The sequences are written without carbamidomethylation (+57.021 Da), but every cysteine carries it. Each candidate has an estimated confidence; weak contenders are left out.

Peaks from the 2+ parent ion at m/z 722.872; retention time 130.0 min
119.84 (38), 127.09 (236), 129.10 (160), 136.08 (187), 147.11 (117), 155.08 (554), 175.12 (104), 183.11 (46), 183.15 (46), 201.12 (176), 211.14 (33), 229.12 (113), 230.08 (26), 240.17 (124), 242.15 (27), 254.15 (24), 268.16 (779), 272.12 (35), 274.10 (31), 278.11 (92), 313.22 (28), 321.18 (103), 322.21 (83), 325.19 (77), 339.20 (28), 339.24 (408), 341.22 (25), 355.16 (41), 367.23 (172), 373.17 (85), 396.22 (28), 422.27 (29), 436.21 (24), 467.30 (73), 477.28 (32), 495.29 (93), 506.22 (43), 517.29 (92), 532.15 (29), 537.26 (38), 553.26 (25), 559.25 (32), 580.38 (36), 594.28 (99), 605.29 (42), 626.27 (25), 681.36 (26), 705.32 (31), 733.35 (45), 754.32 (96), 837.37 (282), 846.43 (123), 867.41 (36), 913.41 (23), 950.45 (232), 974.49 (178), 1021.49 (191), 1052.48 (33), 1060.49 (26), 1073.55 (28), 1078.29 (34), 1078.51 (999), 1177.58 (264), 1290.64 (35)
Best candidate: GPLVGAIDQGTSSSR
Confidence: 0.99
Modifications: none | Calculated mass: 1443.7318 Da | Explained intensity: 69% | Protein match: Probable glycerol kinase (TRIADDRAFT_20207, B3RIG4) | Position in protein: 6-20 | Residues the ladder does not order: G1-P2, D8-Q9
Matched peaks: 127.09 a2; 155.08 b2; 175.12 y1; 183.15 int PL-CO; 201.12 int ID-CO; 211.14 int PL; 229.12 int ID; 240.17 a3; 242.15 int GAI; 268.16 b3; 339.24 a4; 341.22 int LVGA; 367.23 b4; 436.21 y4; 467.30 a6; 477.28 b6-H2O; 495.29 b6; 537.26 y5; 594.28 y6; 705.32 y7-NH3; 837.37 y8; 950.45 y9; 1021.49 y10; 1078.51 y11; 1177.58 y12
Probably co-isolated: VGDTVQLQVDSER/2 at m/z 723.37, with 272.12 b3; 373.17 b4; 506.22 y4; 605.29 y5; 733.35 y6; 846.43 y7; 974.49 y8

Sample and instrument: The sample under study is from Trichoplax sp. H2. Sample conditions: material: whole animals. Digestion enzyme: trypsin. Peptides were fragmented with HCD and the spectra were recorded on Q Exactive.